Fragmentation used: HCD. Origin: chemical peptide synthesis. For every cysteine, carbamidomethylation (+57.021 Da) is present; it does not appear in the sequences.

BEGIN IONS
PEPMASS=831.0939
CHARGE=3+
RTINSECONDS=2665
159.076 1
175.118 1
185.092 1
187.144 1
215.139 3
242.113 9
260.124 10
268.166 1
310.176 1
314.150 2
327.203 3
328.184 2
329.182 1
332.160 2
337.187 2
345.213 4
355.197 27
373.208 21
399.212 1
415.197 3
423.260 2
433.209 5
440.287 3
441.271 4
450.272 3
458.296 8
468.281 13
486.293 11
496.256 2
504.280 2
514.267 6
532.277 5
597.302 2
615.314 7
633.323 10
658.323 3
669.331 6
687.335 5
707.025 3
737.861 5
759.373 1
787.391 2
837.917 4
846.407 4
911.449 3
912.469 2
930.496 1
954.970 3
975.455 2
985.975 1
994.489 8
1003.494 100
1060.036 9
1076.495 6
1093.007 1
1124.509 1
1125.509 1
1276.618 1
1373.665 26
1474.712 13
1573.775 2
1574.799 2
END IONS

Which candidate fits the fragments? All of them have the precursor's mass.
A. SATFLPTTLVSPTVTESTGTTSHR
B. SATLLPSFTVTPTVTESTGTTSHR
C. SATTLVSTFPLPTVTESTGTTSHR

B fits best. Matched b and y ions stand at 12 for A, 23 for B and 12 for C.

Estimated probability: 0.99
Annotated peaks:
b2	159.076
y1	175.118
int PS	185.092
int TL-CO	187.144
int TL	215.139
b3-H2O	242.113
b3	260.124
int PSF-H2O	314.150
int PSF	332.160
a4	345.213
b4-H2O	355.197
b4	373.208
y3	399.212
y8-NH3++	415.197
int PSFT	433.209
a5	458.296
b5-H2O	468.281
b5	486.293
int PSFTV	532.277
int PSFTVT	633.323
y6	658.323
y13++	687.335
y14++	737.861
y7	759.373
y15++	787.391
y16++	837.917
y8	846.407
y17++	911.449
y18++	954.970
y9	975.455
y19-H2O++	994.489
y19++	1003.494
y20++	1060.036
y10	1076.495
y12	1276.618
y13	1373.665
y14	1474.712
y15	1573.775